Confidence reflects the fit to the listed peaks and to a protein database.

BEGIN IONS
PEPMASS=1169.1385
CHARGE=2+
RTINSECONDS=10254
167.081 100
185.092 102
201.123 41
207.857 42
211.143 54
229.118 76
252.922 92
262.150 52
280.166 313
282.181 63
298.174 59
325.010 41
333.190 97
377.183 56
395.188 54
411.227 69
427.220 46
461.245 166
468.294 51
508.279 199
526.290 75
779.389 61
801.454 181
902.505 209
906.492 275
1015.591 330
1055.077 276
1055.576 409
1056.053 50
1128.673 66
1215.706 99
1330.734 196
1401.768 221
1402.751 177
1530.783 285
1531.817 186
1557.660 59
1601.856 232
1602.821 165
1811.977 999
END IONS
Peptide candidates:
1. EVPSLPLAEADSILTNLLQASR: 0.99
Calculated monoisotopic mass: 2336.2587 Da
Mass error: +1.6 ppm
Matched intensity: 79%
Backbone bonds with an ion: 14 of 21
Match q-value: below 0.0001
Source protein: AAA+ ATPase domain-containing protein (NEMVEDRAFT_v1g87696, A7RNA9)
Position in protein: 459-480
Protein's organism: Nematostella vectensis
Neutral mass: 2336.262 Da
Peak assignments:
PS-H2O internal 167.08
PS internal 185.09
a(2) 201.12
LP internal 211.14
b(2) 229.12
y(2) 262.15
PLA internal 282.18
a(3) 298.17
y(3) 333.19
b(4)-H2O 395.19
PLAE internal 411.23
y(4) 461.25
b(5)-H2O 508.28
b(5) 526.29
y(7) 801.45
y(8) 902.51
y(17)²⁺ 906.49
y(9) 1015.59
y(20)²⁺ 1055.08
y(20)²⁺ iso1 1055.58
y(10) 1128.67
y(11) 1215.71
y(12) 1330.73
y(13) 1401.77
y(14) 1530.78
y(15) 1601.86
y(17) 1811.98

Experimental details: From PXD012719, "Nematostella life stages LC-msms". Sample source (organism): Nematostella vectensis. Protease: trypsin. Which instrument and fragmentation? Q Exactive and HCD.